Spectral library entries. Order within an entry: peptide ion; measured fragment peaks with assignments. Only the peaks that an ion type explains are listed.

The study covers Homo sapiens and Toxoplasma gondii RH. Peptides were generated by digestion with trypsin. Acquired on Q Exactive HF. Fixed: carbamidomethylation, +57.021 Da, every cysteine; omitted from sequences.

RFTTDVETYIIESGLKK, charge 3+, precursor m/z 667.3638
120.081 / 159 "imm. F"
129.103 / 148 "y1-H2O"
136.076 / 206 "imm. Y"
147.113 / 86 "y1"
258.146 / 67 "int(SGL)"
532.346 / 215 "y5"
621.300 / 764 "b5"
643.379 / 80 "y6-H2O"
661.390 / 495 "y6"
720.367 / 642 "b6"
726.350 / 91 "b12-NH3++"
774.475 / 937 "y7"
821.411 / 135 "a7"
849.414 / 834 "b7"
887.560 / 697 "y8"
932.452 / 999 "b8-H2O"
950.457 / 948 "b8"
1050.610 / 321 "y9"
1085.535 / 278 "a9"
1113.521 / 813 "b9"
Chance of being right: 99%

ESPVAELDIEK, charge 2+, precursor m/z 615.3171
169.134 / 39 "int(PV-CO)"
197.129 / 16 "int(PV)"
296.124 / 21 "b3-H2O"
358.160 / 14 "int(ELD)"
389.240 / 16 "y3"
395.192 / 35 "b4-H2O"
397.211 / 12 "int(PVAE)"
466.232 / 18 "b5-H2O"
504.266 / 39 "y4"
507.283 / 232 "y9++"
606.805 / 77 "p-NH3++"
617.361 / 176 "y5"
746.391 / 163 "y6"
799.424 / 40 "y7-H2O"
817.432 / 999 "y7"
916.503 / 278 "y8"
1013.546 / 232 "y9"
Chance of being right: 99%